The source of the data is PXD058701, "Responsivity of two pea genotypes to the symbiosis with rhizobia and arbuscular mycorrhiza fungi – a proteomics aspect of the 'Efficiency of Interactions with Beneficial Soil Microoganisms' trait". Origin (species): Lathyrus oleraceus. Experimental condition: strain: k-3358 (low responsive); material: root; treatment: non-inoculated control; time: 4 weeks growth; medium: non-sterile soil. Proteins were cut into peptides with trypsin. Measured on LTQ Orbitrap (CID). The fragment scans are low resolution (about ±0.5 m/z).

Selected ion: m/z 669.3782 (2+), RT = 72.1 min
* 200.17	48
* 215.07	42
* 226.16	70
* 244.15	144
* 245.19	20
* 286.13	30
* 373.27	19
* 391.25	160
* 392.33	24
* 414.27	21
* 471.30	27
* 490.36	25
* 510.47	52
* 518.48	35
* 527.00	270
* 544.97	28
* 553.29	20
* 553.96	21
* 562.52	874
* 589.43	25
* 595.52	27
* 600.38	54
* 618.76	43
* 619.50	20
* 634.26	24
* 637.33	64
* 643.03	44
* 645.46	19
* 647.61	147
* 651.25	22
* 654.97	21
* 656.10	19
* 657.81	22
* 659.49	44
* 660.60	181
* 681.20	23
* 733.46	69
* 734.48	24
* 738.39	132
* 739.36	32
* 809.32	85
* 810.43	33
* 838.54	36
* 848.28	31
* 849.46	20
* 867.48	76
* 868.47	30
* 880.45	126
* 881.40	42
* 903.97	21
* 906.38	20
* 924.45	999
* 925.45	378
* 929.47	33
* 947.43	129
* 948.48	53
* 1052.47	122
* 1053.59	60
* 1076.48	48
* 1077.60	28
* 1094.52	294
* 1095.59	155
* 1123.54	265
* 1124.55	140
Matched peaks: y8 (924.45), y10(2+) (562.52), y8 isotope (925.45), b10 (1094.52), y9(2+) (527.00), y10 (1123.54), parent-H2O(2+) (660.60), y3 (391.25), b10 isotope (1095.59), y2 (244.15), y10 isotope (1124.55), y6 (738.39), b9 (947.43), y9 (1052.47), y7 (867.48), y2-H2O (226.16), y5 (637.33), y9 isotope (1053.59), b6 (600.38), b9 isotope (948.48), b10-H2O (1076.48), b2 (215.07), b9-H2O (929.47), y6 isotope (739.36), b8 (848.28), b3 (286.13), y7 isotope (868.47), b5 (471.30), y4 (490.36), y3 isotope (392.33), b4 (414.27), y8-H2O (906.38), y3-H2O (373.27)
Best hit: TIAKGETFVFPK
ID confidence: high, 99%
Modified residues: none
Calculated monoisotopic mass: 1336.7391 Da
Precursor error: +2.1 ppm
Bond coverage: 9 of 11
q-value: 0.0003
Observed mass: 1336.742 Da
Order taken from the database: T1-I2, P11-K12